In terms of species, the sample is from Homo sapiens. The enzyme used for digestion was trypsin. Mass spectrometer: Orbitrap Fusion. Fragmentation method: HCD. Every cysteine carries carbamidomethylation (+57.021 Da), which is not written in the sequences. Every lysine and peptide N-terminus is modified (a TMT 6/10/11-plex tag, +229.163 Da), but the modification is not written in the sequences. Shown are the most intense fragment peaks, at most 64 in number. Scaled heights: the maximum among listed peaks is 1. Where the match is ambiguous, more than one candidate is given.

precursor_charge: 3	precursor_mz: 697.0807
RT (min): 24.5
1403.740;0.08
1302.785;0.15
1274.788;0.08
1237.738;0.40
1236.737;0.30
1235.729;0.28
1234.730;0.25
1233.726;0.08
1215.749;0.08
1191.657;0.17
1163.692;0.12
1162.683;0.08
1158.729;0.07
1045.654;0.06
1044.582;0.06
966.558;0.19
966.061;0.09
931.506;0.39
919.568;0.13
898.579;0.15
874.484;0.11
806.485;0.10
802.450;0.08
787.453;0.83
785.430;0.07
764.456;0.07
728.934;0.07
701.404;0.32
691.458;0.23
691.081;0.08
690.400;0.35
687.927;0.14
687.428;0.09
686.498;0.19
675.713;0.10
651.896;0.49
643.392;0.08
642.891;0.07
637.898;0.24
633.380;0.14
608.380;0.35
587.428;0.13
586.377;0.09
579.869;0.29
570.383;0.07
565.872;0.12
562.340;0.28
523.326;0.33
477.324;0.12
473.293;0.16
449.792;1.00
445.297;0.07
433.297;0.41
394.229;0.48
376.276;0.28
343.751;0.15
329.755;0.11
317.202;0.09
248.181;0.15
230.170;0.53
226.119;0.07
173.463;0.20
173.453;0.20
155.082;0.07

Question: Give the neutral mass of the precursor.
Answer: 2088.220 Da, i.e. (m/z − 1.00728) × 3.

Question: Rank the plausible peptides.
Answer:
- KVPDFLGSPGAEGK (confidence 99%)

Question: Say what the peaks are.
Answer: y1 = 376.276; y2 = 433.297; y3 = 562.340; y4 = 633.380; y5 = 690.400; y6 = 787.453; y6++ = 394.229; y7 = 874.484; y8 = 931.506; y9 = 1044.582; y10 = 1191.657; y12 = 1403.740; b1 = 587.428; b2 = 686.498; b2++ = 343.751; b4 = 898.579; b4++ = 449.792; b5 = 1045.654; b5++ = 523.326; b6 = 1158.729; b6++ = 579.869; b7 = 1215.749; b7++ = 608.380; b8 = 1302.785; b8++ = 651.896; b10++ = 728.934; b11++ = 764.456; b8-H2O++ = 642.891; a8 = 1274.788; precursor-H2O+++ = 691.081; internal PG = 155.082; internal PGA = 226.119; cleaved tag = 230.170; b8-H2O++ isotope = 643.392
Probable co-eluting peptide: SGVLDTLTK (2+, m/z 696.43): b3 = 473.293; y2 = 477.324; b4 = 586.377; y4 = 691.458; b5 = 701.404; b6 = 802.450; y5 = 806.485; y6 = 919.568